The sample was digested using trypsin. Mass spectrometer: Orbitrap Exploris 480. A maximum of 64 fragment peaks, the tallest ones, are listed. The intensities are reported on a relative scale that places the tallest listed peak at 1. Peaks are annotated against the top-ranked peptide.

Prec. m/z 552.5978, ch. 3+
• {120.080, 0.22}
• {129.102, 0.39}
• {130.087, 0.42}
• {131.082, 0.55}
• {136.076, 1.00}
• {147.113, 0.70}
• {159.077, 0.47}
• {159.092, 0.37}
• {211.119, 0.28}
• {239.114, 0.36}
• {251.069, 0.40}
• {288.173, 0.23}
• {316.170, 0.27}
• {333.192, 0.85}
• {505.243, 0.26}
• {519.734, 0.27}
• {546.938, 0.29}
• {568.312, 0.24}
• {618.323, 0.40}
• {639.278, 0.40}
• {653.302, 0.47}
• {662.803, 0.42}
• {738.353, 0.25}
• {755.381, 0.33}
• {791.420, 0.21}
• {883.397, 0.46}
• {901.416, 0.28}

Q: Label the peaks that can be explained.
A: y1-H2O at 129.10, y1-NH3 at 130.09, int TG-CO at 131.08, imm. Y at 136.08, y1 at 147.11, int TG at 159.08, imm. W at 159.09, a2 at 211.12, b2 at 239.11, y2-NH3 at 316.17, y2 at 333.19, y4 at 505.24, b9++ at 519.73, y5 at 618.32, b6 at 639.28, b12-H2O++ at 653.30, b7 at 738.35, y6 at 755.38, b8-H2O at 883.40, b8 at 901.42

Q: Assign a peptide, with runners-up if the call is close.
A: HTGEVDVYHIGDWK
Probability: 0.99

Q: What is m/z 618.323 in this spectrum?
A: The ion at m/z 618.323 is y5, corresponding to the last 5 residues (IGDWK), charge 1+.

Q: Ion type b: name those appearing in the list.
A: b2, b6, b7, b8 and b9.